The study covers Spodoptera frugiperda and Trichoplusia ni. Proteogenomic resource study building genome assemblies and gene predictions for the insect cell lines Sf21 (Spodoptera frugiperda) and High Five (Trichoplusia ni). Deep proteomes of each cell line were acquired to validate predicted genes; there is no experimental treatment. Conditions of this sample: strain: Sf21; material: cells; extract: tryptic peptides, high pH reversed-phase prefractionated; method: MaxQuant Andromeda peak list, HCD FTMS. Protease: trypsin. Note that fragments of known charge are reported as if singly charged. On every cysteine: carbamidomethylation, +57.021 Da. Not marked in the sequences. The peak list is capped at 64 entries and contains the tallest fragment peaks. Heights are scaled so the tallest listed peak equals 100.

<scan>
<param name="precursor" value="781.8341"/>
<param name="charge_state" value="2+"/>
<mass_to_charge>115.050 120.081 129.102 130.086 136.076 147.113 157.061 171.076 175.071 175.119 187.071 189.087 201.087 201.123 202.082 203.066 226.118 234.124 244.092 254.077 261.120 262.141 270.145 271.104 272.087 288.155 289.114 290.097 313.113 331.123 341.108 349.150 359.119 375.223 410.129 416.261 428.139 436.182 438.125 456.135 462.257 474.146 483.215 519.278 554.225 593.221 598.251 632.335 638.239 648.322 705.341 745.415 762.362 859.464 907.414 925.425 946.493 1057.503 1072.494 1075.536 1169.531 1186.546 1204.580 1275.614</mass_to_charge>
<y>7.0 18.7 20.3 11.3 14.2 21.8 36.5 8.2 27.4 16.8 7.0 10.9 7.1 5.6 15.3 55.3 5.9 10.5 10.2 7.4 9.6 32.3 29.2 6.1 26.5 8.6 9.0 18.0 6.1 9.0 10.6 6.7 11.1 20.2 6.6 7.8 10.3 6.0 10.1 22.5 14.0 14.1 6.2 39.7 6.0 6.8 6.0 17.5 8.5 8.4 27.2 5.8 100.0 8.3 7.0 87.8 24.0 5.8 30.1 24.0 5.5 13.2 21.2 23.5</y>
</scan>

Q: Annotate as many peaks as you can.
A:
- y1 +K, 147.113
- y2 +D, 262.141
- y3 +L, 375.223
- y4 +S, 462.257
- y5 +G, 519.278
- y6 +E, 648.322
- y7 +G, 705.341
- y8 +G, 762.362
- y9 +Y, 925.425
- y10 +F, 1072.494
- y11 +N, 1186.546
- b2 +SD, 203.066
- b3 +S, 290.097
- b6 +SNF, 638.239
- y1-H2O, 129.102
- y1-NH3, 130.086
- y9-H2O, 907.414
- b3-H2O, 272.087
- b4-H2O, 359.119
- b5-NH3, 474.146
- a2, 175.071
- int GG, 115.050
- int GE, 187.071
- int SL, 201.123
- int SN, 202.082
- int GGE, 244.092
- int SSN-H2O, 271.104
- int SSN, 289.114
- int GEGS, 331.123
- int SNF, 349.150
- int SSNF, 436.182
- imm. F, 120.081
- imm. Y, 136.076

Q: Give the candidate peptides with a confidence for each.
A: SDSSNFYGGEGSLDK (confidence 99%)

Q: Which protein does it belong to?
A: Titin isoform X2 (LOC118265809, A0A9R0EWM4, Spodoptera frugiperda), residues 252 to 266 (shared; other genes: 1).

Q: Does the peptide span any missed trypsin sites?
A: The peptide contains none.